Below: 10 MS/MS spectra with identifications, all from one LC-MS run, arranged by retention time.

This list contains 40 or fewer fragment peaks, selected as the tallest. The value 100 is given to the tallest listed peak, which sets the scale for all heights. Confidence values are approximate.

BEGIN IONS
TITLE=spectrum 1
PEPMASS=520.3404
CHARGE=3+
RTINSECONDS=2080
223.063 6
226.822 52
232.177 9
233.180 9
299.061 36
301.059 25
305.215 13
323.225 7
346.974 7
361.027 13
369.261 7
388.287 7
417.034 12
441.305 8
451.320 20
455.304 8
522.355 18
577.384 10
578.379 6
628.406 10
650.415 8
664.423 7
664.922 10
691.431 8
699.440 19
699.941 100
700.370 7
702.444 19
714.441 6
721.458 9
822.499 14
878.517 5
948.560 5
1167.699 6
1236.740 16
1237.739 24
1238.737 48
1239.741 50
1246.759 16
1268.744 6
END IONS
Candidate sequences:
* [TMTpro]-K[TMTpro]TAGAAK[TMTpro], probability 90%
PTMs: a TMTpro tag on the N-terminus, a TMTpro tag on K1 and a TMTpro tag on K7 | Precursor mass error: -1.9 ppm | Protein match: Metalloendopeptidase (AZI85_08385, A0A150WGH7)
Matched peaks:
305.215,intact tag
369.261,b1^2+
451.320,y1
455.304,b3^2+
522.355,y2
650.415,y4
721.458,y5
822.499,y6

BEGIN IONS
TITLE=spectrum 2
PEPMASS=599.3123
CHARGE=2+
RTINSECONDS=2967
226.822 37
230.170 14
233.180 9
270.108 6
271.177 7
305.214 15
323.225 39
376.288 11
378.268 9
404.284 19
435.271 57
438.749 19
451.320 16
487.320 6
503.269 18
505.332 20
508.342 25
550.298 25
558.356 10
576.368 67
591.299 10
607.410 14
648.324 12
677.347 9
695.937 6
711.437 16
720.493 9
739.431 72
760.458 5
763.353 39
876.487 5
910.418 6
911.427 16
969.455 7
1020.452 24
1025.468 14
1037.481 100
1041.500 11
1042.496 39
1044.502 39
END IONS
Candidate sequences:
* [TMTpro]-NNDDFLR, probability 90%
PTMs: a TMTpro tag on the N-terminus | Precursor mass error: -0.8 ppm | Protein match: Peptidase, M16 family (Bd1078, Q6MNZ4)
Matched peaks:
271.177,y2-17
305.214,intact tag
435.271,y3
550.298,y4
648.324,b3
763.353,b4
910.418,b5

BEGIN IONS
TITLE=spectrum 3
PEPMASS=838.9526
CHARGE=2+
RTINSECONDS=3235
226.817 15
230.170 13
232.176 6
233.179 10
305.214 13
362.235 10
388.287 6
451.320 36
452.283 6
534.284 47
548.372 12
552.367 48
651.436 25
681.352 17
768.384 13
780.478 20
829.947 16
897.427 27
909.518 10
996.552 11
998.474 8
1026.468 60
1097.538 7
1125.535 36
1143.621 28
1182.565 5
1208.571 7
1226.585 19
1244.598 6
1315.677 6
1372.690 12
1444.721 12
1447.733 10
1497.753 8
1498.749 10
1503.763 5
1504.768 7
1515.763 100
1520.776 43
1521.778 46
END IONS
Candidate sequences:
* [TMTpro]-GGDFSEEVTK[TMTpro], probability 99%
PTMs: a TMTpro tag on the N-terminus and a TMTpro tag on K10 | Precursor mass error: -0.5 ppm | Protein match: Electron transfer flavoprotein-ubiquinone oxidoreductase (etf-QO, Q6MPB3)
Matched peaks:
305.214,intact tag
362.235,b1
451.320,y1
534.284,b3
552.367,y2
651.436,y3
681.352,b4
768.384,b5
780.478,y4
829.947,p-18^2+
897.427,b6
909.518,y5
996.552,y6
998.474,a7
1026.468,b7
1097.538,a8
1125.535,b8
1143.621,y7
1208.571,b9-18
1226.585,b9
1315.677,y9

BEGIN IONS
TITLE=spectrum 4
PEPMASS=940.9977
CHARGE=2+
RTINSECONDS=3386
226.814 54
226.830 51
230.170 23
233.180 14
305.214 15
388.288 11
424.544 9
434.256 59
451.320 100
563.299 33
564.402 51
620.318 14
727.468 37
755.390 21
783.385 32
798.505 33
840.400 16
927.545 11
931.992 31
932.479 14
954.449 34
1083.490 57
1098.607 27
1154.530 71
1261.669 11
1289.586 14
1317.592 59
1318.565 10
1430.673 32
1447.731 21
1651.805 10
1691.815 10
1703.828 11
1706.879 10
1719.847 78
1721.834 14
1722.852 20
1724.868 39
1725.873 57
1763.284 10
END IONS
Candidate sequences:
* [TMTpro]-EEGYGNEAYLK[TMTpro], probability 99%
PTMs: a TMTpro tag on the N-terminus and a TMTpro tag on K11 | Precursor mass error: -0.2 ppm | Protein match: PLD phosphodiesterase domain-containing protein (Bd3603, Q6MHE6)
Matched peaks:
305.214,intact tag
434.256,b1
451.320,y1
563.299,b2
564.402,y2
620.318,b3
727.468,y3
755.390,a4
783.385,b4
798.505,y4
840.400,b5
927.545,y5
931.992,p-18^2+
932.479,p-17^2+
954.449,b6
1083.490,b7
1098.607,y7
1154.530,b8
1261.669,y8
1317.592,b9
1430.673,b10
1447.731,y10

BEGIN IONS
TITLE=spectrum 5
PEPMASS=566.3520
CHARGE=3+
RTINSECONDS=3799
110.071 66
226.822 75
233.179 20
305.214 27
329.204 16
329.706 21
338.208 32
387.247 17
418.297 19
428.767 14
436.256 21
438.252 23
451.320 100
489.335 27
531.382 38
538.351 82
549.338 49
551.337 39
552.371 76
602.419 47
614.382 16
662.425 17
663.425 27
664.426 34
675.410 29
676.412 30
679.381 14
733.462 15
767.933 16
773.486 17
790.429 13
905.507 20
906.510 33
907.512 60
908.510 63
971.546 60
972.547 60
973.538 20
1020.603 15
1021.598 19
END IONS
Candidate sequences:
* [TMTpro]-LLANGTATVTK[TMTpro], probability 99%
PTMs: a TMTpro tag on the N-terminus and a TMTpro tag on K11 | Precursor mass error: -2.3 ppm | Protein match: Uncharacterized protein (Bd2443, Q6MKF1)
Matched peaks:
305.214,intact tag
418.297,b1
451.320,y1
531.382,b2
552.371,y2
602.419,b3
773.486,b5

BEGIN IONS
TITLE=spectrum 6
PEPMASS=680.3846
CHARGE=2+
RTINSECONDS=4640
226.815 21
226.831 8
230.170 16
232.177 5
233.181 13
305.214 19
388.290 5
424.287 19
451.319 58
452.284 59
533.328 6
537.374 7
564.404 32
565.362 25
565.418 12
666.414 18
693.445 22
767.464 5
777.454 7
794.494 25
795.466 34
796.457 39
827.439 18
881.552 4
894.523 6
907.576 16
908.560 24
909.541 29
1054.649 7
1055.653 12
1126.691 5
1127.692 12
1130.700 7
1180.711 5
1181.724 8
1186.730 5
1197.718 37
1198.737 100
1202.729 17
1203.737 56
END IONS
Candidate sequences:
* [TMTpro]-LDFLTYQR, probability 90%
PTMs: a TMTpro tag on the N-terminus | Precursor mass error: +2.0 ppm | Protein match: DNA repair protein RecN (recN, Q6MII4)
Matched peaks:
305.214,intact tag
533.328,b2
827.439,y6
894.523,b5

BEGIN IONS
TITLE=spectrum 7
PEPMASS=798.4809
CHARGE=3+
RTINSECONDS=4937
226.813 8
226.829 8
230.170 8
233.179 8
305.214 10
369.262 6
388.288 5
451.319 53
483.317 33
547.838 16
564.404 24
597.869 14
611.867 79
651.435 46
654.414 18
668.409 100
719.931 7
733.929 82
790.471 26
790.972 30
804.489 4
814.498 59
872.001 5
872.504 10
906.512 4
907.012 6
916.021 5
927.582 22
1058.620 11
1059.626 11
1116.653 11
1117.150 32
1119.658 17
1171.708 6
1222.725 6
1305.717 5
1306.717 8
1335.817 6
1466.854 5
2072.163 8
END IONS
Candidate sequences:
* [TMTpro]-K[TMTpro]LDEQLMIYSLK[TMTpro], probability 99%
PTMs: a TMTpro tag on the N-terminus, a TMTpro tag on K1 and a TMTpro tag on K12 | Precursor mass error: -0.5 ppm | Protein match: Uncharacterized protein (Bd1319, Q6MND9)
Matched peaks:
305.214,intact tag
369.262,b1^2+
451.319,y1
483.317,b3^2+
547.838,b4^2+
564.404,y2
611.867,b5^2+
651.435,y3
668.409,b6^2+
733.929,b7^2+
790.471,b8^2+
790.972,b8^2+ isotope
814.498,y4
872.001,b9^2+
872.504,b9^2+ isotope
906.512,b10-18^2+
907.012,b10-17^2+
927.582,y5
1058.620,y6
1059.626,y6 isotope
1171.708,y7
1222.725,b5
1335.817,b6
1466.854,b7

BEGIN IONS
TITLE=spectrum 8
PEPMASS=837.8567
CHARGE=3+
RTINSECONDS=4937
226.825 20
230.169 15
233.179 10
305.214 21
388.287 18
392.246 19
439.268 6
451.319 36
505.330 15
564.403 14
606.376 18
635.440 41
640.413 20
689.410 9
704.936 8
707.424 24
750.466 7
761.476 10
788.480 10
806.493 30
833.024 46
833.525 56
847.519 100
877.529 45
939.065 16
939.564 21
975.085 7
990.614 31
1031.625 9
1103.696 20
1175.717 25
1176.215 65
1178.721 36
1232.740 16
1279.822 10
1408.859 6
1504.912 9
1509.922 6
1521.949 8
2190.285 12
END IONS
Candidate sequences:
* [TMTpro]-SLTTVALLEK[TMTpro]PDALK[TMTpro], probability 99%
PTMs: a TMTpro tag on the N-terminus, a TMTpro tag on K10 and a TMTpro tag on K15 | Precursor mass error: -0.9 ppm | Protein match: Hypoxanthine phosphoribosyltransferase (hpt, Q6MIE2)
Matched peaks:
305.214,intact tag
392.246,b1
451.319,y1
505.330,b2
564.403,y2
606.376,b3
635.440,y3
640.413,y6^2+
689.410,b4-18
704.936,y7^2+
707.424,b4
750.466,y4
761.476,y8^2+
788.480,b5-18
806.493,b5
833.024,b10^2+
833.525,b10^2+ isotope
847.519,y5
877.529,b6
939.065,b12^2+
939.564,b12^2+ isotope
990.614,b7
1103.696,b8
1232.740,b9
1279.822,y6
1408.859,y7
1504.912,y8-17
1521.949,y8

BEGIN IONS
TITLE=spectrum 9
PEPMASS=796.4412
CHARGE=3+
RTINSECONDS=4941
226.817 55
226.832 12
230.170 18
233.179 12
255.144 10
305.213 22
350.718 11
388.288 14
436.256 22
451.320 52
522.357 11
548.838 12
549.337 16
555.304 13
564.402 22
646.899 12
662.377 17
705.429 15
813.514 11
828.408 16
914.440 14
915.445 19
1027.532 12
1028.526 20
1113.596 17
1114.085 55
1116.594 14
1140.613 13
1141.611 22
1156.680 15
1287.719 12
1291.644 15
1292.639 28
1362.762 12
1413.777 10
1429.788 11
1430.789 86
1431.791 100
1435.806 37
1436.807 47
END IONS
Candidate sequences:
* [TMTpro]-MK[TMTpro]VEPVFETYPWPR, probability 90%
PTMs: a TMTpro tag on the N-terminus and a TMTpro tag on K2 | Precursor mass error: +0.6 ppm | Protein match: Putative amino acid ABC transporter (Bd1429, Q6MN34)
Matched peaks:
255.144,y2-17
305.213,intact tag
436.256,b1
548.838,b4^2+
549.337,b4^2+ isotope
555.304,y4
646.899,b6^2+
1291.644,y10

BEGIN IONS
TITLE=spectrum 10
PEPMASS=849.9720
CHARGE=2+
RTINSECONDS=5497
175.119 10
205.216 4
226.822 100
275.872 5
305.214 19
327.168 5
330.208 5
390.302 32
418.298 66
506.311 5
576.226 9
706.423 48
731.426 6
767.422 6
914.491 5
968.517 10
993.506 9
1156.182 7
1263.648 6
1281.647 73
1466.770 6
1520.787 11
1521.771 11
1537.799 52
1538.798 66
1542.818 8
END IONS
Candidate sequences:
* [TMTpro]-LPSEFDLSAFLR, probability 90%
PTMs: a TMTpro tag on the N-terminus | Precursor mass error: -1.1 ppm | Protein match: Beta-galactosidase (lacZ, P00722)
Matched peaks:
175.119,y1
305.214,intact tag
390.302,a1
418.298,b1
506.311,y4
576.226,int. PSEFD
706.423,y6
731.426,b4
968.517,y8
1263.648,y11-18
1281.647,y11

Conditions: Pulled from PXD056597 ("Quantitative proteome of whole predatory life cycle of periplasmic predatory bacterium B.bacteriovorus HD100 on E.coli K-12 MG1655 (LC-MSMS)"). The sample under study is from Bdellovibrio bacteriovorus HD100. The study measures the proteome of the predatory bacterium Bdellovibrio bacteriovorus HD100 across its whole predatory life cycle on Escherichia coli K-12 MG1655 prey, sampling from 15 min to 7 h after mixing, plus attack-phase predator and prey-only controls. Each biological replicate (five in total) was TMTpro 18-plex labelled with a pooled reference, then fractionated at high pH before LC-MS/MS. Experimental condition: strain: HD100 and K-12 MG1655; material: cell pellet; genotype: wild type; medium: Ca/HEPES buffer. Digestion enzyme: trypsin. Tandem mass spectra were obtained on Orbitrap Fusion Lumos.